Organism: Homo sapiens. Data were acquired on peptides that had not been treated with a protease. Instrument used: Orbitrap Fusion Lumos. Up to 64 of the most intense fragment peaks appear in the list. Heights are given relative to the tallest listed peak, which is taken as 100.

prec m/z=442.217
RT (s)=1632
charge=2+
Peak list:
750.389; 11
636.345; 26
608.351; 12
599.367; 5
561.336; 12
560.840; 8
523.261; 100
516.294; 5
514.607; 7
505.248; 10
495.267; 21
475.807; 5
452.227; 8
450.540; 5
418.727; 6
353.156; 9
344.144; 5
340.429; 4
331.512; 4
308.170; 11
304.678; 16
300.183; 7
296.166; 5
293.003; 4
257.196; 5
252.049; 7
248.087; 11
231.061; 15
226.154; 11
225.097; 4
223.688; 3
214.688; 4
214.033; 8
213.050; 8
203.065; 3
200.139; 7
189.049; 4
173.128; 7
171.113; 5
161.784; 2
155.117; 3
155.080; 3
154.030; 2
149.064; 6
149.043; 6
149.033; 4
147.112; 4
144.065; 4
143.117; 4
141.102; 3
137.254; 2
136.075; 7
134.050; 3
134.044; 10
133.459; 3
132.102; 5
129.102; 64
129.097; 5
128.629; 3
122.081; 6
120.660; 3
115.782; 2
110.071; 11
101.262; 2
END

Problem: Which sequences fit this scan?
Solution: AVHSGALND
Conf.: secure

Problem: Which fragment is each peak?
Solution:
| m/z | ion |
|---|---|
| 110.071 | imm H |
| 134.044 | y1 |
| 143.117 | a2 |
| 171.113 | b2 |
| 231.061 | y2-NH3 |
| 248.087 | y2 |
| 308.170 | b3 |
| 344.144 | y3-NH3 |
| 353.156 | internal-HSGA |
| 452.227 | b5 |
| 495.267 | a6 |
| 505.248 | b6-H2O |
| 523.261 | b6 |
| 608.351 | a7 |
| 636.345 | b7 |
| 750.389 | b8 |

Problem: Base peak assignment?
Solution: m/z 523.261 corresponds to b6, i.e. the first 6 residues (AVHSGA), charge 1+.

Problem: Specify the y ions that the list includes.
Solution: y1 and y2.